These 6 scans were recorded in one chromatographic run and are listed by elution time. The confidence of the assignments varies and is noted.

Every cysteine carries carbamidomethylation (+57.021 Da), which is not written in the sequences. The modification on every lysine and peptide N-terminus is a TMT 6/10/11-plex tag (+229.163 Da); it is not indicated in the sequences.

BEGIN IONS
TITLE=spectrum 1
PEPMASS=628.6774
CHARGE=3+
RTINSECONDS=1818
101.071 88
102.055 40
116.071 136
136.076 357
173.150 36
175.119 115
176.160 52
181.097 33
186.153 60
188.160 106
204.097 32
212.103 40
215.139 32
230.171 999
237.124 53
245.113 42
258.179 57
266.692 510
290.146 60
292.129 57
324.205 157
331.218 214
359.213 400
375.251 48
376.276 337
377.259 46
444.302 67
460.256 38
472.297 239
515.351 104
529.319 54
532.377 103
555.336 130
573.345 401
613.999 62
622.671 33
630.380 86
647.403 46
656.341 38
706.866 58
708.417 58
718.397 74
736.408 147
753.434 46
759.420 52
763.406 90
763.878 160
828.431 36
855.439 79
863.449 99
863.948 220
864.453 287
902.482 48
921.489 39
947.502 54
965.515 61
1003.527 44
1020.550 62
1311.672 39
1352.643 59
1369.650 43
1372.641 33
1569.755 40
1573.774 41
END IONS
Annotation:
  101.071 immonium Q
  102.055 immonium E
  136.076 immonium Y
  215.139 LT internal
  230.171 cleaved tag
  245.113 TE(me) internal
  258.179 y2-NH3++
  266.692 y2++
  292.129 YQ internal
  324.205 y3++
  331.218 a1
  359.213 b1
  376.276 y1
  444.302 a2
  460.256 y5++
  472.297 b2
  515.351 y2-NH3
  532.377 y2
  555.336 b3-H2O
  573.345 b3
  622.671 precursor-H2O+++
  630.380 y3-NH3
  647.403 y3
  656.341 y8++
  706.866 y9++
  708.417 a4
  718.397 b4-H2O
  736.408 b4
  759.420 y4-NH3
  763.406 y10++
  902.482 y5-NH3
  947.502 b6-H2O
  965.515 b6
  1003.527 y6-NH3
  1020.550 y6
  1311.672 y8
  1352.643 b9
Putative peptide: ELTYQTE(me)EDRK
Match probability: 75%
Also possible: ELTYQTEE(me)DRK, probability 10%
Measured neutral mass: 1883.010 Da

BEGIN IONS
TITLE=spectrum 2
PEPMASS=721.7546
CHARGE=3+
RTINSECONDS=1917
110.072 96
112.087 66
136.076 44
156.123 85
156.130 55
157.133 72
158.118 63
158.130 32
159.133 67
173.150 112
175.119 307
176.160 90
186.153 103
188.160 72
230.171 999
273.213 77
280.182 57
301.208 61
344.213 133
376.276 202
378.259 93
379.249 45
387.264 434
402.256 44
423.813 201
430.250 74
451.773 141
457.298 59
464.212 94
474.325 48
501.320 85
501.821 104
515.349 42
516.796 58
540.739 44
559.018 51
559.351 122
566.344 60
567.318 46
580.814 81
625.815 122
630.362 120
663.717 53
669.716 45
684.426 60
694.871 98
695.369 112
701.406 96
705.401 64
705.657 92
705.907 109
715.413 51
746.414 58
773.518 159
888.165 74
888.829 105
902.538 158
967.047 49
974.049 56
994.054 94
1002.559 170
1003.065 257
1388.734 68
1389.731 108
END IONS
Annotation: no assignments
Putative peptide: no reliable match
Measured neutral mass: 2162.242 Da

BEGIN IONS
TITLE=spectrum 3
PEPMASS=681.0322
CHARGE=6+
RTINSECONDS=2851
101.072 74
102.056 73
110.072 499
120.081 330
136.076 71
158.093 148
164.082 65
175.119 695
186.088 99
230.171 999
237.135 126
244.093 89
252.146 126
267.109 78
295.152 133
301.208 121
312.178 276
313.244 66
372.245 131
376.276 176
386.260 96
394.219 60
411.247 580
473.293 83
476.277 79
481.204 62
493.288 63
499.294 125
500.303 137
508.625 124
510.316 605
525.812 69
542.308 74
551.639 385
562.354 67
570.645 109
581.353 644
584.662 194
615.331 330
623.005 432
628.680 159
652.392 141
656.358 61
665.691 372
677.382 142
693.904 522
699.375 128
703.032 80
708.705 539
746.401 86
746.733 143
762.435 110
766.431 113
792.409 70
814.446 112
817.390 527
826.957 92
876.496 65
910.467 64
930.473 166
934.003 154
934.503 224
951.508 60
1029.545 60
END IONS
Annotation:
  101.072 immonium Q
  102.056 immonium E
  110.072 immonium H
  120.081 immonium F
  158.093 y1-NH3
  175.119 y1
  186.088 GQ internal
  230.171 cleaved tag
  237.135 VH internal
  244.093 QD internal
  267.109 HE internal
  295.152 y2-NH3
  301.208 b1
  312.178 y2
  372.245 b2
  394.219 y3-NH3
  411.247 y3
  473.293 KN(deam) internal
  481.204 HEVD internal
  493.288 y4-NH3
  500.303 b3
  508.625 b10+++
  510.316 y4
  551.639 b11+++
  562.354 GFK internal
  581.353 y5
  584.662 b12+++
  615.331 b4
  623.005 b13+++
  652.392 y6
  665.691 b14+++
  677.382 DGFK internal
  693.904 b9++
  708.705 b15+++
  746.401 b16+++
  746.733 b16+++ isotope
  762.435 b10++
  766.431 y7
  814.446 y13++
  817.390 b6
  826.957 b11++
  876.496 b12++
  930.473 b7
  934.003 b13++
  934.503 b13++ isotope
  951.508 y9
  1029.545 b8
Putative peptide: AAQDSDLVKHEVDQELTDGFKN(deam)GQNAAVVHR as its M+1 isotope
Match probability: 75%
Also possible: AAQDSDLVKHEVDQELTDGFKNGQNAAVVHR as its M+2 isotope, probability 10%
From protein: Torsin-1A-interacting protein 1 (Tor1aip1, Q921T2)
Species: Mus musculus
Measured neutral mass: 4080.150 Da (M+1 peak)

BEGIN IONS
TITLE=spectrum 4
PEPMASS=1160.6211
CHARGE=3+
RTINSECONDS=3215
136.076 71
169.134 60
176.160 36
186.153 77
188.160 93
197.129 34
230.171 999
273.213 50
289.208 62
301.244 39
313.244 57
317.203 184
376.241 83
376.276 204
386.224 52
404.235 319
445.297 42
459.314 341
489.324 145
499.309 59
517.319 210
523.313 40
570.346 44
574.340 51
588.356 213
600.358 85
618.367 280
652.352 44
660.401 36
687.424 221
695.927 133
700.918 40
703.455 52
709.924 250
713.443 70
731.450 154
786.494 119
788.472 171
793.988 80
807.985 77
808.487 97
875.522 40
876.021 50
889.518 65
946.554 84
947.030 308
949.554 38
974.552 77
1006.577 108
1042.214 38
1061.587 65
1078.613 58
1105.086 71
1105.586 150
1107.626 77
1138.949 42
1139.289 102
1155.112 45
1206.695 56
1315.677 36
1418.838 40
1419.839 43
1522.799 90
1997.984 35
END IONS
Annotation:
  136.076 immonium Y
  169.134 PV-CO internal
  197.129 PV internal
  230.171 cleaved tag
  289.208 a1
  317.203 b1
  376.241 a2
  376.276 y1
  386.224 b2-H2O
  404.235 b2
  445.297 SK internal
  459.314 y2-CH4SO
  489.324 a3
  499.309 b3-H2O
  517.319 b3
  523.313 y2
  588.356 y3-CH4SO
  600.358 b4-H2O
  618.367 b4
  652.352 y3
  687.424 y4-CH4SO
  700.918 b9-H2O++
  703.455 a5
  709.924 b9++
  713.443 b5-H2O
  731.450 b5
  786.494 y5-CH4SO
  788.472 b6
  807.985 b11++
  808.487 b11++ isotope
  889.518 b12++
  946.554 a7
  947.030 b13++
  949.554 y6-CH4SO
  974.552 b7
  1006.577 y7-CH4SO
  1061.587 b8
  1105.086 b17++
  1105.586 b17++ isotope
  1107.626 y8-CH4SO
  1138.949 precursor-CH4SO+++
  1139.289 precursor-CH4SO+++ isotope
  1206.695 y9-CH4SO
  1418.838 b9
  1419.839 b9 isotope
  1522.799 y13-CH4SO
Putative peptide: SSITLGWSKPVYDGGSDVTGYVVEM(ox)K as its M+1 isotope
Match probability: 99%
Modifications: oxidation on M25
Elemental formula: C148[13C]12H251N32[15N]3O48S
Calculated monoisotopic mass: 3477.8310 Da
Matched intensity: 86%
Backbone bonds with an ion: 16 of 25
From protein: Titin (Ttn, A2ASS6)
Species: Mus musculus
Measured neutral mass: 3478.841 Da (M+1 peak)

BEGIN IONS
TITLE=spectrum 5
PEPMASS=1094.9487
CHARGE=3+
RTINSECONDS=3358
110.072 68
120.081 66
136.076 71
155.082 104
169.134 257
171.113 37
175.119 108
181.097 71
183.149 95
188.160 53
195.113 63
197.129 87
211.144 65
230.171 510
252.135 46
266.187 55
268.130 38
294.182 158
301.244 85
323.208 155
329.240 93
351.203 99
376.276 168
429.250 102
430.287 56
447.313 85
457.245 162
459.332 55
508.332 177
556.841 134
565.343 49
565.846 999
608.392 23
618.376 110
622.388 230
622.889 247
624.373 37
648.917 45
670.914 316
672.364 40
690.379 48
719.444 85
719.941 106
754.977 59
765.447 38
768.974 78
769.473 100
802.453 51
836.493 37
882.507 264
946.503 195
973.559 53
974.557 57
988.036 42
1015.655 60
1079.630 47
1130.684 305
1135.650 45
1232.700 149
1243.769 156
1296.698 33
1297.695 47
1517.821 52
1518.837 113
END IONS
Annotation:
  136.076 immonium Y
  155.082 PG internal
  169.134 PV-CO internal
  175.119 y1
  183.149 IP-CO internal
  195.113 PP internal
  197.129 PV internal
  211.144 IP internal
  230.171 cleaved tag
  252.135 PGP internal
  294.182 PPV internal
  301.244 a1
  329.240 b1
  351.203 PGPV internal
  430.287 b2
  457.245 PPVY internal
  508.332 b5++
  556.841 b6-H2O++
  565.846 b6++
  622.388 b7++
  622.889 b7++ isotope
  670.914 b8++
  672.364 y6-CH4SO
  719.444 b9++
  719.941 b9++ isotope
  768.974 b10++
  769.473 b10++ isotope
  882.507 y8-CH4SO
  946.503 y8
  1015.655 b5
  1130.684 b6
  1135.650 y11-CH4SO
  1232.700 y12-CH4SO
  1243.769 b7
  1296.698 y12
  1297.695 y12 isotope
Putative peptide: VTLKDDIPPVYPTSPGPVPITLAM(ox)ER as its M+2 isotope
Match probability: 80%
Also possible: VTLKDDIPPVYPTSPGPVP(ox)ITLAMER as its M+2 isotope, probability 5%
From protein: MKIAA4127 protein (Bltp3a, Q570Z6)
Species: Mus musculus
Measured neutral mass: 3281.824 Da (M+2 peak)

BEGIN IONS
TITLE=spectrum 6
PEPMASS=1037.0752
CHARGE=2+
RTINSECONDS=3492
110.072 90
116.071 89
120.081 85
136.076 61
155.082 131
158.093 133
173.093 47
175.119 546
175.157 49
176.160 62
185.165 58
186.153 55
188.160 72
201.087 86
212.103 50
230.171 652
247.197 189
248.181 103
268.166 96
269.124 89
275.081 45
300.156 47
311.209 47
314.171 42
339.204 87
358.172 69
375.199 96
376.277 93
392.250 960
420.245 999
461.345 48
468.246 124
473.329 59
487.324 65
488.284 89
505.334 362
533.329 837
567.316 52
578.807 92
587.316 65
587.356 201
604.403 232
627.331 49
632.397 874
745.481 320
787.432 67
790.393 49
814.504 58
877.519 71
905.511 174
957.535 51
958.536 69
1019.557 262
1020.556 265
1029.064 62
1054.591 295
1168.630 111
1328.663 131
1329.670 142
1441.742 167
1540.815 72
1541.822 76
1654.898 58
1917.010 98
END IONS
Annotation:
  155.082 PG internal
  158.093 y1-NH3
  173.093 AE-CO internal
  175.119 y1
  201.087 AE internal
  212.103 NP internal
  230.171 cleaved tag
  268.166 PGL internal
  269.124 NPG internal
  275.081 CN internal
  300.156 AEV internal
  314.171 LAE internal
  339.204 PGLA internal
  358.172 y3-NH3
  375.199 y3
  392.250 a1
  420.245 b1
  468.246 PGLAE internal
  488.284 y4
  505.334 a2
  533.329 b2
  567.316 PGLAEV internal
  587.356 y5
  604.403 a3
  632.397 b3
  745.481 b4
  787.432 y7
  877.519 a5
  905.511 b5
  957.535 y9
  1019.557 b6
  1020.556 b6 isotope
  1054.591 y10
  1168.630 y11
  1328.663 y12
  1329.670 y12 isotope
  1441.742 y13
  1540.815 y14
  1541.822 y14 isotope
Putative peptide: W(kyn)LVLCNPGLAEVIAER
Match probability: 90%
Modifications: oxidation to kynurenine on W1
Elemental formula: C90[13C]4H154N23[15N]O26S
Calculated monoisotopic mass: 2072.1291 Da
Precursor mass error: +3.2 ppm
Matched intensity: 83%
Backbone bonds with an ion: 12 of 15
From protein: Glycogen phosphorylase, muscle form (Pygm, Q9WUB3)
Species: Mus musculus
Measured neutral mass: 2072.136 Da

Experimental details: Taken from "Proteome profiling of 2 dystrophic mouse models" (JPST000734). Taxon: Mus musculus. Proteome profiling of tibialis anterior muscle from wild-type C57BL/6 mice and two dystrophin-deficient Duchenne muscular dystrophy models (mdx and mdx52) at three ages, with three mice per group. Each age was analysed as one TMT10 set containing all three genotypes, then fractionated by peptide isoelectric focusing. The sample: strain: C57BL/6 background; material: tibialis anterior muscle; health: mixed: healthy and Duchenne muscular dystrophy models; time: 16 weeks of age; multiplexed genotypes: wild type, mdx, mdx52 (3 mice each); fraction: IEF fraction 56. Protein cleavage by trypsin. Instrument and fragmentation method: Q Exactive, HCD.